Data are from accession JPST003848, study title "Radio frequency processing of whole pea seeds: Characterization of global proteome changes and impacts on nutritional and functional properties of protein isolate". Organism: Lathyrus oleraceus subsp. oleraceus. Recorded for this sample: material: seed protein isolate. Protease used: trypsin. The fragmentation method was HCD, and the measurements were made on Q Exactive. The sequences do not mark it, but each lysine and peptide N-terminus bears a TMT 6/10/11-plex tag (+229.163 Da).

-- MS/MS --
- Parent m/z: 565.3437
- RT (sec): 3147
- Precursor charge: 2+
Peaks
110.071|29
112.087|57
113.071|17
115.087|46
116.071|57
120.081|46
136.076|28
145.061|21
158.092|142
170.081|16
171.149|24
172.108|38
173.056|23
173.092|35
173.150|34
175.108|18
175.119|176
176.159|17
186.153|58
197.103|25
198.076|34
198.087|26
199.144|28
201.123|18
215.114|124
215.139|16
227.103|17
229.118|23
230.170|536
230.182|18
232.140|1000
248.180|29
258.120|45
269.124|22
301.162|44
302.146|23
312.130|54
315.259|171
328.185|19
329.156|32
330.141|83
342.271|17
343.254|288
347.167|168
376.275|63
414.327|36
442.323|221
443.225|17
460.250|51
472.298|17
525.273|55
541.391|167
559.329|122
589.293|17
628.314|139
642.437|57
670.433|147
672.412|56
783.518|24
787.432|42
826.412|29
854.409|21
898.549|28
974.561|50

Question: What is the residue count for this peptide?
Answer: The peptide is 8 residues long.

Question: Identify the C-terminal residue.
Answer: Arginine (R).

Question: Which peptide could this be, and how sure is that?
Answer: IVVELN[Deamidated]GR
Chance of being right: 99%

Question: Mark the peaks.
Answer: 175.119: y1, 232.140: y2, 347.167: y3, 460.250: y4, 589.293: y5, 787.432: y7, 343.254: b1, 442.323: b2, 541.391: b3, 670.433: b4, 783.518: b5, 898.549: b6, 158.092: y1-NH3, 215.114: y2-NH3, 329.156: y3-H2O, 330.141: y3-NH3, 443.225: y4-NH3, 315.259: a1, 414.327: a2, 642.437: a4, 145.061: int N[Deamidated]G-CO, 171.149: int VV-CO, 173.056: int N[Deamidated]G, 199.144: int VV, 201.123: int VE-CO, 229.118: int VE, 328.185: int VVE, 112.087: immonium R-NH3, 230.170: cleaved tag

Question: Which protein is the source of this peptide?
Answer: 40S ribosomal protein S15a-1 (KIW84_071294, A0A9D4VJ20, Pisum sativum), residues 61 to 68; it is shared, with other genes numbering 2.